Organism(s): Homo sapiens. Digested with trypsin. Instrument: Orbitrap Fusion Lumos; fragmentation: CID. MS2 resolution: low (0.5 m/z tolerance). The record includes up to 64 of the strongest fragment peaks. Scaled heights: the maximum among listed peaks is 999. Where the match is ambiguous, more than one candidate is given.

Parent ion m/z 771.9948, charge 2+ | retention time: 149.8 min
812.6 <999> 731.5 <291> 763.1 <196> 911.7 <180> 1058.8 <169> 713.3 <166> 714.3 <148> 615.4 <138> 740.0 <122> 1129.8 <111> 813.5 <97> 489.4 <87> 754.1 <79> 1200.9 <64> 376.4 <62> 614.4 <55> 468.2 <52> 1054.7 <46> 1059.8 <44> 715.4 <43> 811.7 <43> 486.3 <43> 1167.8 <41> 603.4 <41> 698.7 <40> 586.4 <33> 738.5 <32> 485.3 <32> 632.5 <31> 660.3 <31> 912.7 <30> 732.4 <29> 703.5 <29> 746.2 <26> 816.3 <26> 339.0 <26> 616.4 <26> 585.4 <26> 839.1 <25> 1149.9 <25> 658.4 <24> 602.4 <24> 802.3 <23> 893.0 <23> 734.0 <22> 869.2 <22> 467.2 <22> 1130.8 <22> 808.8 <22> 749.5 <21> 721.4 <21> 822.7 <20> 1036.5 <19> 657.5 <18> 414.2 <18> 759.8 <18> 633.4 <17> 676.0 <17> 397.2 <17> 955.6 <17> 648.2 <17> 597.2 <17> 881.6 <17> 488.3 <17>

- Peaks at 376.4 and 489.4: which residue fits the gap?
  Peak-to-peak difference 113.0; matches leucine or isoleucine (L/I), residue mass 113.1.

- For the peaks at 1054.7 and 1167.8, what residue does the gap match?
  The gap is 113.1, which matches leucine or isoleucine (L/I), residue mass 113.1.

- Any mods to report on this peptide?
  Yes, the peptide is modified: a TMT 6/10/11-plex tag on K12.

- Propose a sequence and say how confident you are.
  #1 QTLAAFVPLLLK[+229.1629] (prob. 0.99)

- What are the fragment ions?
  376.4 -> y1; 485.3 -> b5; 489.4 -> y2; 585.4 -> y3-NH3; 602.4 -> y3; 614.4 -> b6-H2O; 615.4 -> b6-NH3; 616.4 -> b6-NH3 13C; 632.5 -> b6; 703.5 -> a7; 713.3 -> b7-H2O; 731.5 -> b7; 732.4 -> b7 13C; 763.1 -> parent-H2O++; 812.6 -> y5; 813.5 -> y5 13C; 911.7 -> y6; 912.7 -> y6 13C; 1054.7 -> b10; 1058.8 -> y7; 1059.8 -> y7 13C; 1129.8 -> y8; 1130.8 -> y8 13C; 1149.9 -> b11-H2O; 1167.8 -> b11; 1200.9 -> y9

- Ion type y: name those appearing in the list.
  y1, y2, y3, y5, y6, y7, y8 and y9.

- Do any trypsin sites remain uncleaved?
  Count: 0.